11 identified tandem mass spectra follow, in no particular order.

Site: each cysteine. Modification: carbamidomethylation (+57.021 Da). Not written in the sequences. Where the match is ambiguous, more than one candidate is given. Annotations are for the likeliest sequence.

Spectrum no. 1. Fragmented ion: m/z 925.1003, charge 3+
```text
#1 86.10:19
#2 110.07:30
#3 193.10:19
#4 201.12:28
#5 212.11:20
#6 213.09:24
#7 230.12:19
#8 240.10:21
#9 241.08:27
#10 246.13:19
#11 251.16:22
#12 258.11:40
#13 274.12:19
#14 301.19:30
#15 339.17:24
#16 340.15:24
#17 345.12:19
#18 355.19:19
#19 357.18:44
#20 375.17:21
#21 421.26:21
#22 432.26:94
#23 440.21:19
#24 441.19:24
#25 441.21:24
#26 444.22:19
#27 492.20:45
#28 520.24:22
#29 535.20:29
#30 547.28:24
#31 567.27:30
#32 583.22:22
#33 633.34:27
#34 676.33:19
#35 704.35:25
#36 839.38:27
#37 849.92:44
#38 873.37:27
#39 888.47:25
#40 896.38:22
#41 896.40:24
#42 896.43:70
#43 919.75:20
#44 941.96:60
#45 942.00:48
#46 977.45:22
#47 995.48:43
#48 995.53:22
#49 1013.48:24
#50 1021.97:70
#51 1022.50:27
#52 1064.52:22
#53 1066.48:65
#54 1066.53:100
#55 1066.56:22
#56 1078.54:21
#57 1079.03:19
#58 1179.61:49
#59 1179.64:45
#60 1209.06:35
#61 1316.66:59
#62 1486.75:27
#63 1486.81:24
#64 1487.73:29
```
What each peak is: 432.26 y4+ | 547.28 y5+ +D | 676.33 y6+ +E | 839.38 y7+ +Y | 896.40 y8+ +G | 995.48 y9+ +V | 1066.53 y10+ +A | 1179.61 y11+ +L | 1316.66 y12+ +H | 1486.75 y14+ +GL | 849.92 y16++ +PD | 941.96 y18++ +PS | 1021.97 y19++ +C | 1078.54 y20++ +L | 1209.06 y22++ +TC | 258.11 b2+ +QE | 977.45 y9-H2O+ | 1013.48 y19-NH3++ | 240.10 b2-H2O+ | 241.08 b2-NH3+ | 339.17 b3-H2O+ | 340.15 b3-NH3+ | 440.21 b4-H2O+ | 441.19 b4-NH3+ | 873.37 b7-H2O+ | 274.12 int. CL | 345.12 int. CPS | 375.17 int. TCL | 535.20 int. TCLC | 633.34 int. PDGLHL | 86.10 Imm-L/I | 110.07 Imm-H
Sequence: QEVTCLCPSPDGLHLAVGYEDGSIR (very high, 99%)
Calculated monoisotopic mass: 2772.2847 Da
Intensity explained: 55%
Bonds covered: 16 of 24
Protein match: WD repeat-containing protein 3 (WDR3, Q9UNX4)
Protein's organism: Homo sapiens
Precursor neutral mass: 2772.279 Da

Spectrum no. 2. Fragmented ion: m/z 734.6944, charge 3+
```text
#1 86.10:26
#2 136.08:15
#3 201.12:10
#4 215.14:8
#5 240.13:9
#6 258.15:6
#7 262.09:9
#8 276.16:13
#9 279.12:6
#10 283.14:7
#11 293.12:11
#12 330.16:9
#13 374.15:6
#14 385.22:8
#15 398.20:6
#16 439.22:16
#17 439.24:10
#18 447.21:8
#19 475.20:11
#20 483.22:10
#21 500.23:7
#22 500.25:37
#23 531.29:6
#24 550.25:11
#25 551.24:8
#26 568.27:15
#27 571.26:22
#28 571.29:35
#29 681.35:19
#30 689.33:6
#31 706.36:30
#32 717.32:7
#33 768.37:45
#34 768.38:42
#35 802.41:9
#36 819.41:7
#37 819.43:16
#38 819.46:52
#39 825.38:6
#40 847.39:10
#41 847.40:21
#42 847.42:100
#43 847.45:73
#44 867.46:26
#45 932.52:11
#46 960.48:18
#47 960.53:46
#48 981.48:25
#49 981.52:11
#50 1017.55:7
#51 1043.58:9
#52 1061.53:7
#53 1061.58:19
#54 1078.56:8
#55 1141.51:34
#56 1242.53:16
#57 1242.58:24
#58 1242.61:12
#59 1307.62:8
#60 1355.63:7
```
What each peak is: 276.16 y2+ +EK | 439.22 y3+ +Y | 568.27 y4+ +E | 681.35 y5+ +L | 768.38 y6+ +S | 867.46 y7+ +V | 981.48 y8+ +N | 1141.51 y9+ +C | 571.26 y9++ | 1242.58 y10+ +T | 1355.63 y11+ +L | 385.22 b3+ +RVE | 500.25 b4+ +D | 571.29 b5+ +A | 847.42 b7+ +YI | 960.53 b8+ +L | 1061.58 b9+ +T | 531.29 b9++ | 258.15 y2-H2O+ | 550.25 y4-H2O+ | 551.24 y4-NH3+ | 483.22 b4-NH3+ | 717.32 b6-NH3+ | 1043.58 b9-H2O+ | 932.52 a8+ | 201.12 int. SL | 215.14 int. LT | 262.09 int. TC | 293.12 int. EY | 374.15 int. CNV | 475.20 int. TCNV | 86.10 Imm-L/I | 136.08 Imm-Y
Sequence: RVEDAYILTCNVSLEYEK (very high, 99%)
Calculated monoisotopic mass: 2201.0674 Da
Intensity explained: 61%
Bonds covered: 13 of 17
Protein match: T-complex protein 1 subunit zeta (CCT6A, P40227)
Protein's organism: Homo sapiens
Precursor neutral mass: 2201.061 Da

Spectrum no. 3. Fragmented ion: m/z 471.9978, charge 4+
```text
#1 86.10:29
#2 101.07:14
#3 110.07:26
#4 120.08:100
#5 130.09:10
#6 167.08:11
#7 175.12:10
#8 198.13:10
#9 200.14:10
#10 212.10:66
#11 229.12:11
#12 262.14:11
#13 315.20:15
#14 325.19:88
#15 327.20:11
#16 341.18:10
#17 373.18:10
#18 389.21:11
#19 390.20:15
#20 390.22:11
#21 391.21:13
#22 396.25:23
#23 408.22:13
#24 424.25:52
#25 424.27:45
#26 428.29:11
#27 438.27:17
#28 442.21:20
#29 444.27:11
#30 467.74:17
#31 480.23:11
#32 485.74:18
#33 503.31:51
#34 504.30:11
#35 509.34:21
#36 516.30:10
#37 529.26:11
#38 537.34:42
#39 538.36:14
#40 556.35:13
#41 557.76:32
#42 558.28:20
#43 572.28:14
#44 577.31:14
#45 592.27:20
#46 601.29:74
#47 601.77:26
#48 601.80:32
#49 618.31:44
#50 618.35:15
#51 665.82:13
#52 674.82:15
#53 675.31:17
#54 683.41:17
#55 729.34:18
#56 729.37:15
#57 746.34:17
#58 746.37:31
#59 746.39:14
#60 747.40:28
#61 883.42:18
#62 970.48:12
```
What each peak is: 175.12 y1+ +R | 390.20 y3+ +SQ | 618.31 y5+ +DL | 746.37 y6+ +Q | 970.48 y8+ +SH | 485.74 y8++ | 529.26 y9++ +S | 557.76 y10++ +G | 601.29 y11++ +S | 674.82 y12++ +F | 212.10 b2+ +PN | 325.19 b3+ +I | 537.34 b5+ +VL | 373.18 y3-NH3+ | 729.34 y6-NH3+ | 592.27 y11-H2O++ | 665.82 y12-H2O++ | 509.34 a5+ | 467.74 precursor-NH3++++ | 327.20 int. NIV | 86.10 Imm-L/I | 110.07 Imm-H | 120.08 Imm-F
Sequence: PNIVLFSGSSHQDLSQR (very high, 99%)
Calculated monoisotopic mass: 1883.9490 Da
Intensity explained: 52%
Bonds covered: 11 of 16
Protein match: Ribose-phosphate pyrophosphokinase 2 (PRPS2, P11908)
Protein's organism: Homo sapiens
Precursor neutral mass: 1883.962 Da

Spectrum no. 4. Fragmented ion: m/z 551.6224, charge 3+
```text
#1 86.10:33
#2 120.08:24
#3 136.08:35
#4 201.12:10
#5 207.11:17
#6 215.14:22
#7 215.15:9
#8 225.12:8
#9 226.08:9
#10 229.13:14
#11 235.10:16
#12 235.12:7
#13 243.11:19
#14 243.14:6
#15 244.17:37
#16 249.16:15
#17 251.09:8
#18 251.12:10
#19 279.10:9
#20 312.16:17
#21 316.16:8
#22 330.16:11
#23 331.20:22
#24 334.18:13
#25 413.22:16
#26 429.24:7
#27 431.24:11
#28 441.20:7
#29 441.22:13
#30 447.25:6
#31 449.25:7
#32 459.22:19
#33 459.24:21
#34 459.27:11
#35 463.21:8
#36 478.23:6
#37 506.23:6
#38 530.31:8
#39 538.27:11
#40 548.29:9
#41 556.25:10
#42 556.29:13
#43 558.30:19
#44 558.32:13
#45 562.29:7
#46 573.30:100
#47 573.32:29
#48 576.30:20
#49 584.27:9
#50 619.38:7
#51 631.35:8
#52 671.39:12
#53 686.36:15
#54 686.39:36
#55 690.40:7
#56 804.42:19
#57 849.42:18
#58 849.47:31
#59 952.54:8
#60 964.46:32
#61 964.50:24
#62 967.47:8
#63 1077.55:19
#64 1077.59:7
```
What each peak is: 244.17 y2+ +PK | 331.20 y3+ +S | 573.30 y5+ +NQ | 686.39 y6+ +I | 964.46 y8+ +DY | 1077.55 y9+ +L | 243.14 b2+ +EL | 576.30 b5+ +SFV | 804.42 b7+ +LD | 967.47 b8+ +Y | 312.16 b3-H2O+ | 459.22 b4-H2O+ | 558.30 b5-H2O+ | 671.39 b6-H2O+ | 215.14 a2+ | 201.12 int. LS | 279.10 int. DY | 86.10 Imm-L/I | 120.08 Imm-F | 136.08 Imm-Y
Sequence: ELSFVLDYINQSPK (very high, 99%)
Calculated monoisotopic mass: 1651.8457 Da
Intensity explained: 49%
Bonds covered: 8 of 13
Protein match: WD repeat-containing protein 75 (WDR75, Q8IWA0)
Protein's organism: Homo sapiens
Precursor neutral mass: 1651.845 Da

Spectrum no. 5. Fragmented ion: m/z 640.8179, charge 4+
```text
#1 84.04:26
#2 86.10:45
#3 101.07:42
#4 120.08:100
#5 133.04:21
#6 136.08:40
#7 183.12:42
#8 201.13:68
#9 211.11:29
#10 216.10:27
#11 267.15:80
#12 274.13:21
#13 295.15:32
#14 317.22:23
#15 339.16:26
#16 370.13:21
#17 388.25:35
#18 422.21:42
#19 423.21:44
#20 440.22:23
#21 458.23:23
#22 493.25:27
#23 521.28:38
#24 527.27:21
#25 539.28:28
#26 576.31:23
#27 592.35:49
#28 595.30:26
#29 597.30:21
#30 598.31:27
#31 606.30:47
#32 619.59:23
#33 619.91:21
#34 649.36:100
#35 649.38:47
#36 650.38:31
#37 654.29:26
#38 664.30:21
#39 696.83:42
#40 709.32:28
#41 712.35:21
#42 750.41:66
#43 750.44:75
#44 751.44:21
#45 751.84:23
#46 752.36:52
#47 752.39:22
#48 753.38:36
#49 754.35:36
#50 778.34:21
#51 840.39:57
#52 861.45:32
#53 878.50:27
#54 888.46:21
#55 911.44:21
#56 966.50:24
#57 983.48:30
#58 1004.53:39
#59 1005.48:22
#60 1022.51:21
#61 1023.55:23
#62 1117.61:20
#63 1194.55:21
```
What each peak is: 317.22 y3+ +GIK | 388.25 y4+ +A | 592.35 y6+ +GF | 649.36 y7+ +G | 750.41 y8+ +T | 1022.51 y11+ +GSQ | 696.83 y14-NH3++ | 211.11 b2-H2O+ | 339.16 b3-H2O+ | 539.28 b5-H2O+ | 1005.48 b9-H2O+ | 84.04 Imm-E-H2O | 120.08 Imm-F
Sequence: EVQTVSEHIQNCLGSQTGGFAGIK (high, 90%)
Calculated monoisotopic mass: 2559.2388 Da
Intensity explained: 26%
Bonds covered: 6 of 23
Protein match: Midasin (MDN1, Q9NU22)
Protein's organism: Homo sapiens
Precursor neutral mass: 2559.242 Da

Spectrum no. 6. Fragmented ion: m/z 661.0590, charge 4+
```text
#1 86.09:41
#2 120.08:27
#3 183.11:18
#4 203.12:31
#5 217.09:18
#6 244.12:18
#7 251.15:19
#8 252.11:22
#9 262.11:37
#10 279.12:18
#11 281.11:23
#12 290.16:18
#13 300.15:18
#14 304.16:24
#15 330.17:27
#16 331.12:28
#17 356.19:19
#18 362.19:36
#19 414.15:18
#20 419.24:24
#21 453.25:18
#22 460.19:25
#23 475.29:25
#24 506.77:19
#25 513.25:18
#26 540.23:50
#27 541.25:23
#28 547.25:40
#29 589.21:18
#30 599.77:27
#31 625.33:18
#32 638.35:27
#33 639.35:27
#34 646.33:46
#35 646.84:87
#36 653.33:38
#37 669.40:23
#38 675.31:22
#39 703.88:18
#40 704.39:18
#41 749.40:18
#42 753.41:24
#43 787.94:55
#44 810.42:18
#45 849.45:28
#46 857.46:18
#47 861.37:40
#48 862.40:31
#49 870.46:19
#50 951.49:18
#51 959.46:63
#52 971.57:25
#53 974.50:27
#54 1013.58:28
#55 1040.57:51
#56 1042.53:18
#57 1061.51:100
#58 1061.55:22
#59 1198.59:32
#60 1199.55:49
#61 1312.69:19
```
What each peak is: 304.16 y2+ +ER | 547.25 y4+ +NE | 675.31 y5+ +Q | 861.37 y6+ +W | 1061.51 y8+ +SL | 599.77 y9++ +H | 959.46 y16++ | 279.12 b2+ +FM | 540.23 b4+ +FN | 86.09 Imm-L/I | 120.08 Imm-F
Sequence: FMFNIADGGFTELHSLWQNEER (high, 90%)
Calculated monoisotopic mass: 2640.2067 Da
Intensity explained: 25%
Bonds covered: 9 of 21
Protein match: Chromodomain-helicase-DNA-binding protein 4 (CHD4, Q14839)
Protein's organism: Homo sapiens
Precursor neutral mass: 2640.207 Da

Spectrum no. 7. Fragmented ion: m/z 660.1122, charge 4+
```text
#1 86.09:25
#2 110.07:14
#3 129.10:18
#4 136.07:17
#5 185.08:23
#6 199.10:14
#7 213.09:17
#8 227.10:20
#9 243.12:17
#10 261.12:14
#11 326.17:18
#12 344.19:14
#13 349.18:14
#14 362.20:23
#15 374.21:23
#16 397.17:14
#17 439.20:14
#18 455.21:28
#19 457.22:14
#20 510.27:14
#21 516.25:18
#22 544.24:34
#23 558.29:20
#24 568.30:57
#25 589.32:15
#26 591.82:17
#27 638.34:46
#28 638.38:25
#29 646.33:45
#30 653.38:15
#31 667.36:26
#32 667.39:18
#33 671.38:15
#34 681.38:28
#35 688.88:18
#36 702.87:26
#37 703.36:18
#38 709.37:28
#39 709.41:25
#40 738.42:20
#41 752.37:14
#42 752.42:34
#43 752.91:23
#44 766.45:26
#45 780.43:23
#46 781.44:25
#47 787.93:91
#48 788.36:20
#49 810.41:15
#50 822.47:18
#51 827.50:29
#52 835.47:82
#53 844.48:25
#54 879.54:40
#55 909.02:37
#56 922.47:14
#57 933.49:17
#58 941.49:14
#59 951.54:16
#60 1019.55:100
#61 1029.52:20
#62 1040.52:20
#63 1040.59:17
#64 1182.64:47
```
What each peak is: 738.42 y6+ | 835.47 y7+ +P | 922.47 y8+ +S | 1019.55 y9+ +P | 510.27 y9++ | 568.30 b5+ | 681.38 b6+ +L | 129.10 y1-H2O+ | 326.17 int. PLD | 374.21 int. PYL | 397.17 int. PSPD | 455.21 int. PLDE | 558.29 int. PSPYL | 671.38 int. PSPYLL | 86.09 Imm-L/I
Sequence: IPLDELVVPSPDFPVPSPYLLSDK (high, 90%)
Calculated monoisotopic mass: 2636.3989 Da
Intensity explained: 29%
Bonds covered: 6 of 23
Protein match: BEN domain-containing protein 3 (BEND3, Q5T5X7)
Protein's organism: Homo sapiens
Precursor neutral mass: 2636.420 Da

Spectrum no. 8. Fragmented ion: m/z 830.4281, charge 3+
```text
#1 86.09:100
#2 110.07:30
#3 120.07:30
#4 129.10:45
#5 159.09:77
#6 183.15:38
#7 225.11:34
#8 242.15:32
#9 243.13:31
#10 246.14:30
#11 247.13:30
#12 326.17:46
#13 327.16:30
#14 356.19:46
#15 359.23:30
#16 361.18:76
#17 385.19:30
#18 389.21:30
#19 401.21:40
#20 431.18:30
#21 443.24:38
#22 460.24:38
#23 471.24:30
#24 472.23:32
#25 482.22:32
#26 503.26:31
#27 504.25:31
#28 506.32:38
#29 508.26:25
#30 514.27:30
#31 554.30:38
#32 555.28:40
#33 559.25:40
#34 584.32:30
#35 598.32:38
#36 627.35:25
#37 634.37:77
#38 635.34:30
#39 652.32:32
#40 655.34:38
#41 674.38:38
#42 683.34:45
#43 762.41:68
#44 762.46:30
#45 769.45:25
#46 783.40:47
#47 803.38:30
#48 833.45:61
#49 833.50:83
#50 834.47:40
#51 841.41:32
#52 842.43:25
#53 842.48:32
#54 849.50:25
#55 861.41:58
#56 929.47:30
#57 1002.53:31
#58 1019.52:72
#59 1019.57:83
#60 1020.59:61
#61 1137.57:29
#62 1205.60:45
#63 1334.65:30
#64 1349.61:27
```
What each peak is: 359.23 y3+ +LAR | 506.32 y4+ +F | 634.37 y5+ +Q | 762.41 y6+ +Q | 833.45 y7+ +A | 1019.52 y8+ +W | 1205.60 y9+ +W | 1334.65 y10+ +E | 242.15 b2+ +LQ | 356.19 b3+ +N | 503.26 b4+ +F | 1002.53 y8-NH3+ | 584.32 b5-H2O+ | 1137.57 b10-H2O+ | 361.18 int. NFV | 86.09 Imm-L/I
Sequence: LQNFVPIDLDEWWAQQFLAR (very high, 99%)
Calculated monoisotopic mass: 2488.2539 Da
Intensity explained: 31%
Bonds covered: 11 of 19
Protein match: MAPK regulated corepressor interacting protein 2 (MCRIP2, Q9BUT9)
Protein's organism: Homo sapiens
Precursor neutral mass: 2488.262 Da

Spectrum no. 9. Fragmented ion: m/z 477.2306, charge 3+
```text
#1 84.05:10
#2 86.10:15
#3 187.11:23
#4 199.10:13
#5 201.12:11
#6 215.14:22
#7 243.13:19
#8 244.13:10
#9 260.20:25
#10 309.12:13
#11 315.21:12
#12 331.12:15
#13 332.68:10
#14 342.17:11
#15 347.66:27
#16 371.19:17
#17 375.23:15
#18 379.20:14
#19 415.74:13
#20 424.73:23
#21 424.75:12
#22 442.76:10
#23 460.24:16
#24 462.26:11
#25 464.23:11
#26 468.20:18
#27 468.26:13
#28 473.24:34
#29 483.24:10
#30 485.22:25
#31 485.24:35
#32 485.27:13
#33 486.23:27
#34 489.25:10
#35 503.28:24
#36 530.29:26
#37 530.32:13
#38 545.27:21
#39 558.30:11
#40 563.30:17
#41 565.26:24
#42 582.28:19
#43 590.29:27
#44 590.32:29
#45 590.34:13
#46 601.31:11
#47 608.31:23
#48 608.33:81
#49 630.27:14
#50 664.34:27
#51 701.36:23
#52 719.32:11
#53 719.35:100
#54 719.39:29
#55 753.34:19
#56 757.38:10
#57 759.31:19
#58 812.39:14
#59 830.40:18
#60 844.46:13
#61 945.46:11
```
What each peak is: 260.20 y2+ +IK | 503.28 y4+ +QD | 590.32 y5+ +S | 719.35 y6+ +E | 945.46 y8+ +PE | 473.24 y8++ | 243.13 b2+ +LE | 371.19 b3+ +Q | 485.24 b4+ +N | 582.28 b5+ +P | 485.27 y4-H2O+ | 701.36 y6-H2O+ | 830.40 y7-H2O+ | 464.23 y8-H2O++ | 468.20 b4-NH3+ | 565.26 b5-NH3+ | 215.14 a2+ | 331.12 int. SQD | 86.10 Imm-L/I
Sequence: LEQNPEESQDIK (very high, 99%)
Calculated monoisotopic mass: 1428.6733 Da
Intensity explained: 39%
Bonds covered: 8 of 11
Protein match: POU domain, class 5, transcription factor 1 (POU5F1, Q01860)
Protein's organism: Homo sapiens
Precursor neutral mass: 1428.670 Da

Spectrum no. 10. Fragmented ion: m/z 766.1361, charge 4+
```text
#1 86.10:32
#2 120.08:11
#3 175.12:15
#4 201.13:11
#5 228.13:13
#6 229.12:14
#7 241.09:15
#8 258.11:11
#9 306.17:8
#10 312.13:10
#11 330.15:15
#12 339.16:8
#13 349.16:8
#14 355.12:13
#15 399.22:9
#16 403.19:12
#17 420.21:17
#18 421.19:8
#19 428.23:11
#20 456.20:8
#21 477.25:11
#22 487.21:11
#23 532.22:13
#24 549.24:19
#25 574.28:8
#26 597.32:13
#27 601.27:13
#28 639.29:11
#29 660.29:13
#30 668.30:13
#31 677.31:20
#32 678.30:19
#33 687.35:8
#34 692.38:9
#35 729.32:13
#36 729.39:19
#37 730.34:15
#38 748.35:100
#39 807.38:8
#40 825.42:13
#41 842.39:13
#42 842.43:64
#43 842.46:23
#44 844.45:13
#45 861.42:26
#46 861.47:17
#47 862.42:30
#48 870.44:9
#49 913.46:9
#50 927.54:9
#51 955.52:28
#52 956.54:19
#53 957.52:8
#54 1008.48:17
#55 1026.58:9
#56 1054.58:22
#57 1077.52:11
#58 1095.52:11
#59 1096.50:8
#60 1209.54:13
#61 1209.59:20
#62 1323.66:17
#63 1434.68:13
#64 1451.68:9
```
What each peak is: 306.17 y2+ +MR | 549.24 y4+ +EN | 677.31 y5+ +Q | 748.35 y6+ +A | 861.42 y7+ +L | 1008.48 y8+ +F | 1095.52 y9+ +S | 1209.59 y10+ +N | 1451.68 y12+ +EL | 842.43 b8+ | 955.52 b9+ +I | 1054.58 b10+ +V | 870.44 b16++ | 532.22 y4-NH3+ | 660.29 y5-NH3+ | 330.15 y5-H2O++ | 730.34 y6-H2O+ | 1077.52 y9-H2O+ | 1434.68 y12-NH3+ | 825.42 b8-NH3+ | 228.13 int. LN | 229.12 int. VE | 120.08 Imm-F
Sequence: KLNSGDNLIVEEAVQELNSFLAQENMR (very high, 99%)
Calculated monoisotopic mass: 3060.5186 Da
Intensity explained: 48%
Bonds covered: 13 of 26
Protein match: E3 ubiquitin-protein ligase BRE1A (RNF20, Q5VTR2)
Protein's organism: Homo sapiens
Precursor neutral mass: 3060.515 Da

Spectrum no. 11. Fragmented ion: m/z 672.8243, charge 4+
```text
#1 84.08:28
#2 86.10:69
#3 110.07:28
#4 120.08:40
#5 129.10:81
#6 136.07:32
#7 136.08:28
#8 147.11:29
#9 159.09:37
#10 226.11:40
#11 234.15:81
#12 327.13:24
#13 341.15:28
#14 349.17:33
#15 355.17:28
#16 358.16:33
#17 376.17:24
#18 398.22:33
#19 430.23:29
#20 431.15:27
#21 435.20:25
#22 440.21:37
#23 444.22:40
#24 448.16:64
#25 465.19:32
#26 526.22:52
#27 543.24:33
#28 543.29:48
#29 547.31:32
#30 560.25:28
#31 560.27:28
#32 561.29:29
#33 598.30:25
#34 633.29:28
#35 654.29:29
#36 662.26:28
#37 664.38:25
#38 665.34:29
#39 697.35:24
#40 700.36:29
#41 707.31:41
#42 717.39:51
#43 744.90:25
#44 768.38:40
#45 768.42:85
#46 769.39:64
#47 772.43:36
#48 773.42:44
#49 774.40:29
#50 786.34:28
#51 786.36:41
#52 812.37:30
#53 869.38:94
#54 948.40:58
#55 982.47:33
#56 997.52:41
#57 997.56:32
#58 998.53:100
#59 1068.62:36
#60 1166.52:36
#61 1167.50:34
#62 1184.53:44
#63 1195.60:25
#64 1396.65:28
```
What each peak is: 147.11 y1+ +K | 234.15 y2+ +S | 547.31 y5+ +DVV | 772.43 y7+ +PQ | 997.52 y9+ +PQ | 744.90 y13++ | 707.31 b5+ | 129.10 y1-H2O+ | 982.47 y17-H2O++ | 560.25 b4-H2O+ | 86.10 Imm-L/I | 159.09 Imm-W
Sequence: WYDLEYSNEYSLKPQPQDVVSK (high, 90%)
Calculated monoisotopic mass: 2687.2755 Da
Intensity explained: 21%
Bonds covered: 7 of 21
Protein match: CCAAT/enhancer-binding protein zeta (CEBPZ, Q03701)
Protein's organism: Homo sapiens
Precursor neutral mass: 2687.268 Da

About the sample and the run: The sample material stems from Homo sapiens. Tryptic peptides from 4 µg cell lysate, injected onto 2 m monolithic silica C18 capillary column (100 µm i.d.), 8 h gradient at 500 nL/min, TripleTOF 5600. Proteins were cut into peptides with trypsin. What were the spectra measured on? TripleTOF 5600.